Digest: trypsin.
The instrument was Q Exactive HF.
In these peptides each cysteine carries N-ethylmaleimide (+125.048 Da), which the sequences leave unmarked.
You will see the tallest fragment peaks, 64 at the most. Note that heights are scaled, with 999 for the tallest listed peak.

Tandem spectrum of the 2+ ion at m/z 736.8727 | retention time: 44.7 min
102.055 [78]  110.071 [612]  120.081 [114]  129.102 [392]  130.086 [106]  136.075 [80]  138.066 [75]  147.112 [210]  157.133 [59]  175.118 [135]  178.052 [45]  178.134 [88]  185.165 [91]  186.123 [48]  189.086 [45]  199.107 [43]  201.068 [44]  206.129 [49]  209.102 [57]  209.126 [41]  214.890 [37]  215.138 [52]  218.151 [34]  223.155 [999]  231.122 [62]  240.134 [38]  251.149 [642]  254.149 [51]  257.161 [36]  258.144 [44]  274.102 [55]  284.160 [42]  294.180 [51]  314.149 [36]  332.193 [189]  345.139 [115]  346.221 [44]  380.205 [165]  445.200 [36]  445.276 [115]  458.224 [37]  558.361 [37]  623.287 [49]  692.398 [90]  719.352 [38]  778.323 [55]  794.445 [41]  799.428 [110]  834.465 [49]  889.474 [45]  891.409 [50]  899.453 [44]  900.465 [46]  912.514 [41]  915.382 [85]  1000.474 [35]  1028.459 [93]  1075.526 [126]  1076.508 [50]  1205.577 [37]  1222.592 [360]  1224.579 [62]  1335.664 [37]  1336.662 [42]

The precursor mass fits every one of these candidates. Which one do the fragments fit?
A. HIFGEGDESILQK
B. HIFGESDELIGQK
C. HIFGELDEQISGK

B

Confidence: high, 99%
Fragment matches:
147.112: y1
332.193: y3
445.276: y4
558.361: y5
1075.526: y10
1222.592: y11
1335.664: y12
251.149: b2
915.382: b8
1028.459: b9
129.102: y1-H2O
130.086: y1-NH3
257.161: y2-H2O
258.144: y2-NH3
380.205: b3-H2O
223.155: a2
1000.474: a9
274.102: internal GES
102.055: E immonium
110.071: H immonium
120.081: F immonium
1336.662: y12 isotope